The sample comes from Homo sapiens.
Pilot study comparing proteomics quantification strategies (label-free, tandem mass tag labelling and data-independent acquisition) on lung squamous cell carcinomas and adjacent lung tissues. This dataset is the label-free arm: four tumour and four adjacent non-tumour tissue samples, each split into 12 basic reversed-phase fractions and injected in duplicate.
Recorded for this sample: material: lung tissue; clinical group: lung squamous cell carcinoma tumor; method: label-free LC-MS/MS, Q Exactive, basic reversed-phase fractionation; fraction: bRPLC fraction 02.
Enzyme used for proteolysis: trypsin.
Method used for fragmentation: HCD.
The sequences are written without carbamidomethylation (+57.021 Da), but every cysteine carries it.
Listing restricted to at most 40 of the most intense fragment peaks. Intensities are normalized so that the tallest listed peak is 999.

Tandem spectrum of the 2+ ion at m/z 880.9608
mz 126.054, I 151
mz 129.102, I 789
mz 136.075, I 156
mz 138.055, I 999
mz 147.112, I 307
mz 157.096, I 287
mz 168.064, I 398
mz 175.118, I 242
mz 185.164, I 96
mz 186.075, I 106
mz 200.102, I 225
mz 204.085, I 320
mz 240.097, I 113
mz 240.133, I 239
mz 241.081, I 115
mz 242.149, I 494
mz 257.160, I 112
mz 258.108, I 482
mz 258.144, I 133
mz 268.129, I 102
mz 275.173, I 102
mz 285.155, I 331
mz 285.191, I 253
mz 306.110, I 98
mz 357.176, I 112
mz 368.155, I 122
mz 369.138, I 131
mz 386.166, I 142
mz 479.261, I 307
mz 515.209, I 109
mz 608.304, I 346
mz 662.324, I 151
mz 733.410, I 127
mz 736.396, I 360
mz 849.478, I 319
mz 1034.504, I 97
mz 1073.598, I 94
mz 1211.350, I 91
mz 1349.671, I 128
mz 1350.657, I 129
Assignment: (carb)-LQEQEQLLKEGFQK (99%)
Precursor mass error: -1.9 ppm; From protein: Guanylate-binding protein 1 (GBP1, P32455); Protein positions: 554-567; Protein's organism: Homo sapiens; Measured neutral mass: 1759.907 Da; Order taken from the database: E3-L7, G11-F12
Peaks accounted for: 147.11 [y1], 275.17 [y2], 479.26 [y4], 608.30 [y5], 736.40 [y6], 849.48 [y7], 157.10 [b1], 285.16 [b2], 258.14 [y2-NH3], 1073.60 [y9-NH3], 268.13 [b2-NH3], 129.10 [a1], 257.16 [a2], 368.16 [QEQ-H2O internal], 386.17 [QEQ internal], 515.21 [QEQE internal]